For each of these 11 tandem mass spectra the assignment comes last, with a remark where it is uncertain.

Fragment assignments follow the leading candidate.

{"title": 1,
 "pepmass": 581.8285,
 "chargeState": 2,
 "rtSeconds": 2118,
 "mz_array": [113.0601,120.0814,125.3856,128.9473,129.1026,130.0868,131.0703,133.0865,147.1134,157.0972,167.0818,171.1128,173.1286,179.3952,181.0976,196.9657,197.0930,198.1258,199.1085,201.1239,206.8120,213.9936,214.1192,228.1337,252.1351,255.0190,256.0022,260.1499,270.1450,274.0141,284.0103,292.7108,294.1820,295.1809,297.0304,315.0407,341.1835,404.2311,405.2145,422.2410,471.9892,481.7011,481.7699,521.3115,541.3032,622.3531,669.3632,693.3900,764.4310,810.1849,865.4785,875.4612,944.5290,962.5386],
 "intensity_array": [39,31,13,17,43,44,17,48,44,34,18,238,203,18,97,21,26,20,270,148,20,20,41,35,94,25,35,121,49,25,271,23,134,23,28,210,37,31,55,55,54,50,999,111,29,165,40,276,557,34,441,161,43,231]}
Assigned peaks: 147.1134 y1, 294.1820 y2, 422.2410 y3, 521.3115 y4, 622.3531 y5, 693.3900 y6, 764.4310 y7, 865.4785 y8, 962.5386 y9, 481.7699 y9(2+), 201.1239 b2, 541.3032 b6, 129.1026 y1-H2O, 130.0868 y1-NH3, 404.2311 y3-H2O, 405.2145 y3-NH3, 944.5290 y9-H2O, 173.1286 a2, 171.1128 int. PT-CO, 181.0976 int. PT-H2O, 199.1085 int. PT, 228.1337 int. VQ, 252.1351 int. PTA-H2O, 270.1450 int. PTA, 341.1835 int. PTAA, 120.0814 imm(F)
Leading candidate: LSPTAATVQFK
Estimated probability: 99%
Could also be: none
Modifications: none
Molecular formula: C53H87N13O16
Monoisotopic mass: 1161.6394 Da
Share of listed intensity explained: 75%
Backbone bonds with an ion: 9 of 10
Observed mass: 1161.642 Da

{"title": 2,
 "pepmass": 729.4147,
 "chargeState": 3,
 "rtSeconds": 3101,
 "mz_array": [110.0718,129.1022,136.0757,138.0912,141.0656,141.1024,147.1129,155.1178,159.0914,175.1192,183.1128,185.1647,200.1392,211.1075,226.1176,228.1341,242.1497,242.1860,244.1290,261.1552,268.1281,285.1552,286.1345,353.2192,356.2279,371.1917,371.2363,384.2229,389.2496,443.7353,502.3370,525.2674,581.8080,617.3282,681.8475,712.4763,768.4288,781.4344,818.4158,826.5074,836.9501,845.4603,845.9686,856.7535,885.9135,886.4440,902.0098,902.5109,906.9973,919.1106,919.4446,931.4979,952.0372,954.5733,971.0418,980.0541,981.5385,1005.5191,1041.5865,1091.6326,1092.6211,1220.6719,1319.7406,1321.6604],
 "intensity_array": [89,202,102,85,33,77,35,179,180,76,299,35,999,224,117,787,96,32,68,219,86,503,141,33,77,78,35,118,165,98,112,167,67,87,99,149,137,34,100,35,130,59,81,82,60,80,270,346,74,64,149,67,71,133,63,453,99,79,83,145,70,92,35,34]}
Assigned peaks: 147.1129 y1, 261.1552 y2, 389.2496 y3, 502.3370 y4, 712.4763 y6, 826.5074 y7, 954.5733 y9, 1091.6326 y10, 1220.6719 y11, 1319.7406 y12, 781.4344 y14(2+), 845.4603 y15(2+), 902.0098 y16(2+), 980.0541 y18(2+), 228.1341 b2, 285.1552 b3, 384.2229 b4, 129.1022 y1-H2O, 244.1290 y2-NH3, 371.2363 y3-H2O, 836.9501 y15-NH3(2+), 971.0418 y18-H2O(2+), 211.1075 b2-NH3, 268.1281 b3-NH3, 200.1392 a2, 356.2279 a4, 242.1497 int. IQ, 242.1860 int. LK, 371.1917 int. IQE, 110.0718 imm(H), 845.9686 y15(2+) 13C, 902.5109 y16(2+) 13C
Leading candidate: NLGVIQELVEHGANPLLKNK
Estimated probability: 99%
Could also be: none
Modifications: none
Molecular formula: C97H164N28O29
Monoisotopic mass: 2185.2219 Da
Share of listed intensity explained: 66%
Backbone bonds with an ion: 15 of 19
Observed mass: 2185.222 Da

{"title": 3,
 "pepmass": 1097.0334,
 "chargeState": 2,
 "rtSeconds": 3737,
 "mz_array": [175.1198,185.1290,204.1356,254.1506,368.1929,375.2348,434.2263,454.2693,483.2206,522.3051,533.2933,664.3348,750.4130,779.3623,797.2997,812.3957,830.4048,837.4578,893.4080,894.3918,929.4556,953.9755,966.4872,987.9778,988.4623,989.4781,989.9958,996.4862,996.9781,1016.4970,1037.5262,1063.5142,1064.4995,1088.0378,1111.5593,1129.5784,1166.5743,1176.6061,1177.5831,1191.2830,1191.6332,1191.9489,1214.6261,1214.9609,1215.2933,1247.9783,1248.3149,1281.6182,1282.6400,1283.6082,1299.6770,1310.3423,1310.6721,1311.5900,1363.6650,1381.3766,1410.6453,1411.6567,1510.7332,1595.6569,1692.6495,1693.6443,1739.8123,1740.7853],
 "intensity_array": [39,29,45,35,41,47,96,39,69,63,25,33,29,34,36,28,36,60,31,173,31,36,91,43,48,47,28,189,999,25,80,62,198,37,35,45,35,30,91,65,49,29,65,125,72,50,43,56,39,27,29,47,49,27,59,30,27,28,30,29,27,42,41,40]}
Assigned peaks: 204.1356 y2, 434.2263 y4, 533.2933 y5, 664.3348 y6, 779.3623 y7, 894.3918 y8, 1064.4995 y10, 1177.5831 y11, 1363.6650 y12, 1510.7332 y13, 1739.8123 y15, 996.9781 y18(2+), 454.2693 b5, 830.4048 b8, 1016.4970 b9, 1129.5784 b10, 1299.6770 b12, 987.9778 y18-H2O(2+), 988.4623 y18-NH3(2+), 812.3957 b8-H2O, 1111.5593 b10-H2O, 1282.6400 b12-NH3, 1088.0378 parent-H2O(2+), 254.1506 int. PGV, 368.1929 int. PGVN, 483.2206 int. PGVND
Leading candidate: SLPGVNDFWLGIN[Deamidated]DMVTEGK
Estimated probability: 99%
Could also be: none
Modifications: deamidation on N13
Molecular formula: C98H149N23O32S
Monoisotopic mass: 2192.0460 Da
Share of listed intensity explained: 56%
Backbone bonds with an ion: 12 of 19
Observed mass: 2192.052 Da

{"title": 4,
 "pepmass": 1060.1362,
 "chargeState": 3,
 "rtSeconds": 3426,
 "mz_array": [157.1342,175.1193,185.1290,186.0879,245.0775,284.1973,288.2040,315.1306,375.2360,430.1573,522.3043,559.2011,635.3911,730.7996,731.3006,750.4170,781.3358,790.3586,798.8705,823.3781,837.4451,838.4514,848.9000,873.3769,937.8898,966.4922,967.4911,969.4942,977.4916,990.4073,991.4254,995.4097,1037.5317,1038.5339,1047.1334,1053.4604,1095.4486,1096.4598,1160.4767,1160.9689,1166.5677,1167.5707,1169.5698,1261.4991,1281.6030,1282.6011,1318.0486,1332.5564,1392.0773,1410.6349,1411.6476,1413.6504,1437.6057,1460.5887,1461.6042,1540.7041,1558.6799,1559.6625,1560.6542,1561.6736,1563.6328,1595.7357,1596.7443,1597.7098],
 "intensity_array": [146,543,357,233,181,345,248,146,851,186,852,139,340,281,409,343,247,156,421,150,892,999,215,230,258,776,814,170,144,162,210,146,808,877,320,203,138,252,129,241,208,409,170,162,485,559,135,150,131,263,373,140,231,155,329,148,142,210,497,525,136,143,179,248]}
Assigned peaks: 175.1193 y1, 288.2040 y2, 375.2360 y3, 522.3043 y4, 635.3911 y5, 750.4170 y6, 837.4451 y7, 966.4922 y8, 1037.5317 y9, 1166.5677 y10, 1281.6030 y11, 1410.6349 y12, 1595.7357 y14, 1437.6057 b25-NH3(2+), 315.1306 int. GQE, 430.1573 int. GQED, 967.4911 y8 13C, 1038.5339 y9 13C, 1282.6011 y11 13C, 1411.6476 y12 13C, 1596.7443 y14 13C
Leading candidate: [Acetyl]-ALVLDC[Carbamidomethyl]HYPEDEVGQEDEAESDIFSIR
Estimated probability: 90%
Could also be: none
Modifications: acetylation on the N-terminus and carbamidomethylation on C6
Molecular formula: C136H204N34O52S
Monoisotopic mass: 3177.4085 Da
Share of listed intensity explained: 49%
Backbone bonds with an ion: 13 of 26
Observed mass: 3177.387 Da

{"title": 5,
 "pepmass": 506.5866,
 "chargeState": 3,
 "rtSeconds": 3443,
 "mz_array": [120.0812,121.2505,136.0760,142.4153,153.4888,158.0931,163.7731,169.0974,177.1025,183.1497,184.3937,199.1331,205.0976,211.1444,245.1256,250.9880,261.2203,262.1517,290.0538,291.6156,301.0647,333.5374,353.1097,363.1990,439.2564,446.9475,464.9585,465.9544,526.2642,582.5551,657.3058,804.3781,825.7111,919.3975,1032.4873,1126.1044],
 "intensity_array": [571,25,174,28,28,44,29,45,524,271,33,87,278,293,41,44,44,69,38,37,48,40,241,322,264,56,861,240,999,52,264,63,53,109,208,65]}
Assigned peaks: 262.1517 y2, 363.1990 y3, 526.2642 y4, 657.3058 y5, 804.3781 y6, 919.3975 y7, 1032.4873 y8, 205.0976 b2, 158.0931 y1-NH3, 245.1256 y2-NH3, 177.1025 a2, 169.0974 int. AP, 183.1497 int. PL-CO, 211.1444 int. PL, 439.2564 int. PLLD, 120.0812 imm(F), 136.0760 imm(Y)
Leading candidate: GFAPLLDFMYTSR
Estimated probability: 99%
Could also be: none
Modifications: none
Molecular formula: C71H104N16O19S
Monoisotopic mass: 1516.7384 Da
Share of listed intensity explained: 69%
Backbone bonds with an ion: 8 of 12
Observed mass: 1516.738 Da

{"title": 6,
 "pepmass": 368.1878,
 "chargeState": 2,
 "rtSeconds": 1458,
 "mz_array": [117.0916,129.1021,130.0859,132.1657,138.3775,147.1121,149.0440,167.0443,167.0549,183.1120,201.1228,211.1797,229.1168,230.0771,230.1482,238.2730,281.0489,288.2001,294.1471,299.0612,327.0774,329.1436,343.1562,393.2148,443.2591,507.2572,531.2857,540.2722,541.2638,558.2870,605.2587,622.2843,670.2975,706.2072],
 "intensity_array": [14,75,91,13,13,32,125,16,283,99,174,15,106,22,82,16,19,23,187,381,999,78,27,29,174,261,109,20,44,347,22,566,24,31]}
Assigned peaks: 147.1121 y1, 294.1471 y2, 393.2148 y3, 507.2572 y4, 622.2843 y5, 229.1168 b2, 343.1562 b3, 129.1021 y1-H2O, 130.0859 y1-NH3, 230.1482 y2-CH4SO, 443.2591 y4-CH4SO, 558.2870 y5-CH4SO, 605.2587 y5-NH3, 201.1228 a2, 329.1436 int. DNV
Leading candidate: LDNVM[Oxidation]K
Estimated probability: 98%
Could also be: none
Modifications: oxidation on M5
Molecular formula: C30H54N8O11S
Monoisotopic mass: 734.3633 Da
Share of listed intensity explained: 50%
Backbone bonds with an ion: 5 of 5
Observed mass: 734.361 Da

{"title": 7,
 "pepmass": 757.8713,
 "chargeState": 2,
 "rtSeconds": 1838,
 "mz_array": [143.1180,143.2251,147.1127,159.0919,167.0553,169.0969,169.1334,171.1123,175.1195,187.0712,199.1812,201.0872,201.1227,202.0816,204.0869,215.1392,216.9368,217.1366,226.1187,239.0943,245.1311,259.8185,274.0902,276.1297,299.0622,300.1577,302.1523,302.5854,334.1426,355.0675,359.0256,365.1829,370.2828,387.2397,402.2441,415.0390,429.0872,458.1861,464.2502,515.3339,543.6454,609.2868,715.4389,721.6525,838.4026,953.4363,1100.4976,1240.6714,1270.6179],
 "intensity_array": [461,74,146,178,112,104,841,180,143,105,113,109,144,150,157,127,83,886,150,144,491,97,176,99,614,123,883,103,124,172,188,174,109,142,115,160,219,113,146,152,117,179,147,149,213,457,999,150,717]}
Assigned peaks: 147.1127 y1, 365.1829 y3, 464.2502 y4, 838.4026 y7, 953.4363 y8, 1100.4976 y9, 1270.6179 y11, 245.1311 b2, 302.1523 b3, 217.1366 a2, 143.1180 int. GI-CO, 171.1123 int. GI, 159.0919 imm(W)
Leading candidate: LMGIFDTSWVSMK
Estimated probability: 99%
Could also be: none
Modifications: none
Molecular formula: C69H107N15O19S2
Monoisotopic mass: 1513.7309 Da
Share of listed intensity explained: 50%
Backbone bonds with an ion: 8 of 12
Observed mass: 1513.728 Da

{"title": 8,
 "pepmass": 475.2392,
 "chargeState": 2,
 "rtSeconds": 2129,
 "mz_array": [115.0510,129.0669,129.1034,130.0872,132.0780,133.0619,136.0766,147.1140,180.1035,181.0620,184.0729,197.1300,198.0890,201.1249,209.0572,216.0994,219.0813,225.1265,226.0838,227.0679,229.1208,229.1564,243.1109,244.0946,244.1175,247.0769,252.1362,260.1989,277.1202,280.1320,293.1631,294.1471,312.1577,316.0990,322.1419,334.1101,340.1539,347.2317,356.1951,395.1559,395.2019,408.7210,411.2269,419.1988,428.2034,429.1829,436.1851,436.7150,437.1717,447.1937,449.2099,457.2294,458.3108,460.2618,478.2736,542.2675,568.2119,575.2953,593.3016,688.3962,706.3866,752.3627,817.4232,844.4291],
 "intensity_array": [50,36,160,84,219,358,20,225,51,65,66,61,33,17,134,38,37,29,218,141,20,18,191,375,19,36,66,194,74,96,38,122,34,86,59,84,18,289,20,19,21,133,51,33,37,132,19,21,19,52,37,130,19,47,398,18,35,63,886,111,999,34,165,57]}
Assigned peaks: 147.1140 y1, 260.1989 y2, 347.2317 y3, 478.2736 y4, 593.3016 y5, 706.3866 y6, 244.0946 b2, 129.1034 y1-H2O, 130.0872 y1-NH3, 460.2618 y4-H2O, 575.2953 y5-H2O, 817.4232 y7-NH3, 408.7210 y7-H2O(2+), 226.0838 b2-H2O, 227.0679 b2-NH3, 340.1539 b3-NH3, 216.0994 a2, 201.1249 int. SL, 219.0813 int. MS, 229.1208 int. ID, 247.0769 int. DM, 316.0990 int. DMS-H2O, 334.1101 int. DMS, 447.1937 int. IDMS
Leading candidate: N[Deamidated]QIDMSLK
Estimated probability: 75%
Could also be: NQ[Deamidated]IDMSLK (25%)
The peaks do not settle the modification site.
Observed mass: 948.464 Da

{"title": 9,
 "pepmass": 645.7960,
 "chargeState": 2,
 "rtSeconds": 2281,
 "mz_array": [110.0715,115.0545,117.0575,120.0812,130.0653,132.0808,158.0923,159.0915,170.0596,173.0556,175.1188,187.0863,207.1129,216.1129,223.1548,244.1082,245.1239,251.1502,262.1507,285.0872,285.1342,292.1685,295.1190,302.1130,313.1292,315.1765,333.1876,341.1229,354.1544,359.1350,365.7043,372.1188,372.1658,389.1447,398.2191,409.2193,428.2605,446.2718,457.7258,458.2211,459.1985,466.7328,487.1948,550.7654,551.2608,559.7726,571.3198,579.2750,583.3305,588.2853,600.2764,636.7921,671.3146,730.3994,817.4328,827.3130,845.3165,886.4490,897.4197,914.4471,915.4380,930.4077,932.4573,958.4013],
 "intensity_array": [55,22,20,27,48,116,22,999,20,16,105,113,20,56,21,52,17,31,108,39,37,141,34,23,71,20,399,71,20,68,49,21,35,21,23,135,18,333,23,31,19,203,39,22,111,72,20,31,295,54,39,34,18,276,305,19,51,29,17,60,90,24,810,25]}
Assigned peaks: 175.1188 y1, 262.1507 y2, 333.1876 y3, 446.2718 y4, 583.3305 y5, 292.1685 y5(2+), 730.3994 y6, 365.7043 y6(2+), 817.4328 y7, 409.2193 y7(2+), 932.4573 y8, 466.7328 y8(2+), 559.7726 y9(2+), 588.2853 y10(2+), 173.0556 b2, 359.1350 b3, 845.3165 b7, 958.4013 b8, 158.0923 y1-NH3, 245.1239 y2-NH3, 315.1765 y3-H2O, 428.2605 y4-H2O, 914.4471 y8-H2O, 915.4380 y8-NH3, 457.7258 y8-H2O(2+), 458.2211 y8-NH3(2+), 550.7654 y9-H2O(2+), 551.2608 y9-NH3(2+), 579.2750 y10-H2O(2+), 341.1229 b3-H2O, 827.3130 b7-H2O, 930.4077 a8, 636.7921 parent-H2O(2+), 216.1129 int. GW-CO, 223.1548 int. HI-CO, 244.1082 int. GW, 251.1502 int. HI, 285.1342 int. FH, 302.1130 int. WN[Deamidated], 354.1544 int. SFH-H2O, 372.1658 int. SFH, 389.1447 int. WN[Deamidated]S, 398.2191 int. FHI, 487.1948 int. N[Deamidated]SFH, 110.0715 imm(H), 120.0812 imm(F), 159.0915 imm(W)
Leading candidate: DGWN[Deamidated]SFHIASR
Estimated probability: 99%
Could also be: none
Modifications: deamidation on N4
Molecular formula: C57H79N17O18
Monoisotopic mass: 1289.5789 Da
Share of listed intensity explained: 89%
Backbone bonds with an ion: 10 of 10
Observed mass: 1289.577 Da

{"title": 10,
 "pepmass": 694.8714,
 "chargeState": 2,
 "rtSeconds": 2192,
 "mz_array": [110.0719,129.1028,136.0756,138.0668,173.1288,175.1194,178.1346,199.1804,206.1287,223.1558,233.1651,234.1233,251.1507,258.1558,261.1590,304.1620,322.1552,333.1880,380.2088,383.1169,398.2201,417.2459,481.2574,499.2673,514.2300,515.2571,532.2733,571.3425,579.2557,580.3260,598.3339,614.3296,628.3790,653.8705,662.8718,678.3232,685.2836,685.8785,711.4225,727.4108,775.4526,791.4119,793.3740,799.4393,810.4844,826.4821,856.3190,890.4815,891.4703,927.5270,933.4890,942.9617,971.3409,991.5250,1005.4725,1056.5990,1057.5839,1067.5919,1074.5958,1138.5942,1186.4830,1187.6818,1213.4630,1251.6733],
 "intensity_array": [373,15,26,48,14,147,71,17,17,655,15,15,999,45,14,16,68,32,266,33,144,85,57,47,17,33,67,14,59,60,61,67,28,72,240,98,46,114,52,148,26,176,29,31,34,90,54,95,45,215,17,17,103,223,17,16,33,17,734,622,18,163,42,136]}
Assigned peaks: 175.1194 y1, 322.1552 y2, 579.2557 y4, 678.3232 y5, 791.4119 y6, 890.4815 y7, 991.5250 y8, 1138.5942 y9, 1251.6733 y10, 251.1507 b2, 398.2201 b3, 499.2673 b4, 598.3339 b5, 711.4225 b6, 810.4844 b7, 1067.5919 b9, 258.1558 y2-CH4SO, 515.2571 y4-CH4SO, 614.3296 y5-CH4SO, 727.4108 y6-CH4SO, 826.4821 y7-CH4SO, 927.5270 y8-CH4SO, 1074.5958 y9-CH4SO, 1187.6818 y10-CH4SO, 380.2088 b3-H2O, 481.2574 b4-H2O, 580.3260 b5-H2O, 223.1558 a2, 662.8718 parent-CH4SO(2+), 233.1651 int. LF-CO, 261.1590 int. LF, 110.0719 imm(H)
Leading candidate: HLFTVLVQEM[Oxidation]R
Estimated probability: 99%
Could also be: none
Modifications: oxidation on M10
Molecular formula: C62H101N17O17S
Monoisotopic mass: 1387.7282 Da
Share of listed intensity explained: 84%
Backbone bonds with an ion: 9 of 10
Observed mass: 1387.728 Da

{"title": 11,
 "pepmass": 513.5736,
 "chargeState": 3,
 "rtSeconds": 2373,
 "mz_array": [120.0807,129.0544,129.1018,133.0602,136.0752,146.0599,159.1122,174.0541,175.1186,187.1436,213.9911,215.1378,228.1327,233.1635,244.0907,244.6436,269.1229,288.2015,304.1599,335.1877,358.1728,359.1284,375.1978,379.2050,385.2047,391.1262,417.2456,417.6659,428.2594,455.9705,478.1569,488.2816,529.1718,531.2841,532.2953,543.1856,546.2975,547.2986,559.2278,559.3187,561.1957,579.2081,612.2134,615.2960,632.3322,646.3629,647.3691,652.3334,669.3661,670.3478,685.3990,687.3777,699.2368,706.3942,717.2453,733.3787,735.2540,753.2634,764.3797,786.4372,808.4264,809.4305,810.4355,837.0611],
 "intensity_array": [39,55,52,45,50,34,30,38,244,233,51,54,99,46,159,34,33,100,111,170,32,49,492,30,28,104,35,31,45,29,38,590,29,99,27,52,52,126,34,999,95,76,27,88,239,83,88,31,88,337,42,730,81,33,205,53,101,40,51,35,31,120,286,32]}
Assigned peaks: 175.1186 y1, 304.1599 y2, 375.1978 y3, 488.2816 y4, 244.6436 y4(2+), 559.3187 y5, 687.3777 y6, 786.4372 y7, 531.2841 y10(2+), 244.0907 b2, 391.1262 b3, 478.1569 b4, 579.2081 b5, 753.2634 b7, 358.1728 y3-NH3, 669.3661 y6-H2O, 670.3478 y6-NH3, 335.1877 y6-H2O(2+), 561.1957 b5-H2O, 735.2540 b7-H2O, 228.1327 int. VQ, 385.2047 int. ALAE
Leading candidate: DQM[Oxidation]STSSVQALAER
Estimated probability: 99%
Could also be: none
Modifications: oxidation on M3
Molecular formula: C60H103N19O26S
Monoisotopic mass: 1537.7042 Da
Share of listed intensity explained: 62%
Backbone bonds with an ion: 11 of 13
Observed mass: 1537.699 Da

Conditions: In terms of species, the sample is from Homo sapiens. Protease: trypsin. The method of fragmentation was HCD.